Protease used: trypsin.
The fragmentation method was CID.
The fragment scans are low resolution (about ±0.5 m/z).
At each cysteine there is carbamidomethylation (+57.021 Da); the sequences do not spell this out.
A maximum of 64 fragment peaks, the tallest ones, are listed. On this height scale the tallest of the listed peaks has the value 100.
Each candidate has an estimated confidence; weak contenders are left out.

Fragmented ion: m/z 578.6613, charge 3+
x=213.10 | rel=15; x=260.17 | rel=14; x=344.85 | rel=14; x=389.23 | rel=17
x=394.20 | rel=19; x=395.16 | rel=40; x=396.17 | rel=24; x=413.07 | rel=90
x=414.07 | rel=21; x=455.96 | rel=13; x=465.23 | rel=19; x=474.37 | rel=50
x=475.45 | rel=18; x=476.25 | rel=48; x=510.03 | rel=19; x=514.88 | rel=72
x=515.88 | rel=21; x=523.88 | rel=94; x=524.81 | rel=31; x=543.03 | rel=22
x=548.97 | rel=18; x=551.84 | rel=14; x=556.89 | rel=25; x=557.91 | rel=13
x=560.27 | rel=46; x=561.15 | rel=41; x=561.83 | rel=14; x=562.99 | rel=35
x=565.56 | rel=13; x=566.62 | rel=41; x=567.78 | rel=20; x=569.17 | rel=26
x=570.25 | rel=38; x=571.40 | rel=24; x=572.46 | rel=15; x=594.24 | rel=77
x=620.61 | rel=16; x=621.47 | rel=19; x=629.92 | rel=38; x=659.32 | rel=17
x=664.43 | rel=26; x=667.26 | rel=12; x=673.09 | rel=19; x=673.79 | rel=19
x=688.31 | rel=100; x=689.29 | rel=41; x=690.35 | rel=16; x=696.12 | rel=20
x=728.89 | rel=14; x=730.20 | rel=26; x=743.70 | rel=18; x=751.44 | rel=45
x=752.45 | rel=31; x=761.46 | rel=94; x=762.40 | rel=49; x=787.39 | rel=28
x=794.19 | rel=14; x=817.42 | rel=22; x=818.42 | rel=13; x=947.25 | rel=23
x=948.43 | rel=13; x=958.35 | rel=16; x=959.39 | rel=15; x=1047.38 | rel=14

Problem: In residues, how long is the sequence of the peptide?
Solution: Residue count: 16.

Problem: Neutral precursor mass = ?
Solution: Computed: 1732.962 Da. Method: (m/z − 1.00728) × 3.

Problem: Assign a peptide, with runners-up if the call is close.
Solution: VLDKEGTGFVLVSELK (confidence 99%)

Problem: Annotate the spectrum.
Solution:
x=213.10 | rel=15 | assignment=b2+; x=260.17 | rel=14 | assignment=y2+; x=344.85 | rel=14 | assignment=y6++; x=389.23 | rel=17 | assignment=y3+
x=394.20 | rel=19 | assignment=y7++; x=395.16 | rel=40 | assignment=n/a; x=396.17 | rel=24 | assignment=n/a; x=413.07 | rel=90 | assignment=n/a
x=414.07 | rel=21 | assignment=n/a; x=455.96 | rel=13 | assignment=n/a; x=465.23 | rel=19 | assignment=b9-H2O++; x=474.37 | rel=50 | assignment=b9++
x=475.45 | rel=18 | assignment=n/a; x=476.25 | rel=48 | assignment=y4+; x=510.03 | rel=19 | assignment=n/a; x=514.88 | rel=72 | assignment=b10-H2O++
x=515.88 | rel=21 | assignment=n/a; x=523.88 | rel=94 | assignment=b10++; x=524.81 | rel=31 | assignment=n/a; x=543.03 | rel=22 | assignment=n/a
x=548.97 | rel=18 | assignment=n/a; x=551.84 | rel=14 | assignment=n/a; x=556.89 | rel=25 | assignment=n/a; x=557.91 | rel=13 | assignment=n/a
x=560.27 | rel=46 | assignment=n/a; x=561.15 | rel=41 | assignment=n/a; x=561.83 | rel=14 | assignment=n/a; x=562.99 | rel=35 | assignment=n/a
x=565.56 | rel=13 | assignment=n/a; x=566.62 | rel=41 | assignment=n/a; x=567.78 | rel=20 | assignment=n/a; x=569.17 | rel=26 | assignment=n/a
x=570.25 | rel=38 | assignment=n/a; x=571.40 | rel=24 | assignment=n/a; x=572.46 | rel=15 | assignment=n/a; x=594.24 | rel=77 | assignment=n/a
x=620.61 | rel=16 | assignment=n/a; x=621.47 | rel=19 | assignment=n/a; x=629.92 | rel=38 | assignment=b12++; x=659.32 | rel=17 | assignment=n/a
x=664.43 | rel=26 | assignment=b13-H2O++; x=667.26 | rel=12 | assignment=n/a; x=673.09 | rel=19 | assignment=n/a; x=673.79 | rel=19 | assignment=b13++
x=688.31 | rel=100 | assignment=y6+; x=689.29 | rel=41 | assignment=y6+ 13C; x=690.35 | rel=16 | assignment=n/a; x=696.12 | rel=20 | assignment=n/a
x=728.89 | rel=14 | assignment=b14-H2O++; x=730.20 | rel=26 | assignment=n/a; x=743.70 | rel=18 | assignment=n/a; x=751.44 | rel=45 | assignment=n/a
x=752.45 | rel=31 | assignment=n/a; x=761.46 | rel=94 | assignment=y14++; x=762.40 | rel=49 | assignment=n/a; x=787.39 | rel=28 | assignment=y7+
x=794.19 | rel=14 | assignment=n/a; x=817.42 | rel=22 | assignment=n/a; x=818.42 | rel=13 | assignment=n/a; x=947.25 | rel=23 | assignment=b9+
x=948.43 | rel=13 | assignment=b9+ 13C; x=958.35 | rel=16 | assignment=n/a; x=959.39 | rel=15 | assignment=n/a; x=1047.38 | rel=14 | assignment=n/a